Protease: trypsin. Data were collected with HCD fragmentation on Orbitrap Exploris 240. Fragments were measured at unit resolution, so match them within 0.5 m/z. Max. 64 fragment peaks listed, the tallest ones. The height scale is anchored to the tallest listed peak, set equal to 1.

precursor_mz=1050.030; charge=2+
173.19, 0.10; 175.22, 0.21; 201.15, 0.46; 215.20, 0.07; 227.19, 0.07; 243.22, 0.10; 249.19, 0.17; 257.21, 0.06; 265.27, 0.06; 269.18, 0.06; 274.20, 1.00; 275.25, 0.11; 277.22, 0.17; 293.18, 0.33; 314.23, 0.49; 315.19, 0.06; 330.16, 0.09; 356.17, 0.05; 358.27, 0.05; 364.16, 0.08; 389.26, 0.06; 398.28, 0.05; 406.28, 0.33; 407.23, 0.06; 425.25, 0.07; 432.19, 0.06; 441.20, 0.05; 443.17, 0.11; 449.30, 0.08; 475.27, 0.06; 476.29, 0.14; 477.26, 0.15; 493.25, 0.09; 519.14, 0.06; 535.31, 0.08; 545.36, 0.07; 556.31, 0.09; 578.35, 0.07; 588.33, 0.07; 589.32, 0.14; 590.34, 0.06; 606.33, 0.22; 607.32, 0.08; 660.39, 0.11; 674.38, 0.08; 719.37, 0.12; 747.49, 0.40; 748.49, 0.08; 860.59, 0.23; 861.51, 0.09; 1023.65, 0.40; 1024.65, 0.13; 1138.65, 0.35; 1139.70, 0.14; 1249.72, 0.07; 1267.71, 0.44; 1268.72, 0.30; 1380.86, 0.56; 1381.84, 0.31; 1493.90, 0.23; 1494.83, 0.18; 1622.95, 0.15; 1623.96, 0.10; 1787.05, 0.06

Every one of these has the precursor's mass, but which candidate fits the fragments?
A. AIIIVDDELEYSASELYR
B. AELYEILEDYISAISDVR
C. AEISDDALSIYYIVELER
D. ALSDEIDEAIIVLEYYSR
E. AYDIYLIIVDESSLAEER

B, namely AELYEILEDYISAISDVR. Matching the b and y ions to the spectrum gives 1 for A, 19 for B, 3 for C, 4 for D and 1 for E.

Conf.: 99%
Matched peaks: 173.19 -> a2; 175.22 -> y1; 201.15 -> b2; 257.21 -> y2-17; 274.20 -> y2; 314.23 -> b3; 389.26 -> y3; 449.30 -> a4; 476.29 -> y4; 477.26 -> b4; 578.35 -> a5; 588.33 -> b5-18; 589.32 -> y5; 590.34 -> y5 13C; 606.33 -> b5; 607.32 -> b5 13C; 660.39 -> y6; 719.37 -> b6; 747.49 -> y7; 748.49 -> y7 13C; 860.59 -> y8; 861.51 -> y8 13C; 1023.65 -> y9; 1024.65 -> y9 13C; 1138.65 -> y10; 1139.70 -> y10 13C; 1249.72 -> y11-18; 1267.71 -> y11; 1268.72 -> y11 13C; 1380.86 -> y12; 1381.84 -> y12 13C; 1493.90 -> y13; 1494.83 -> y13 13C; 1622.95 -> y14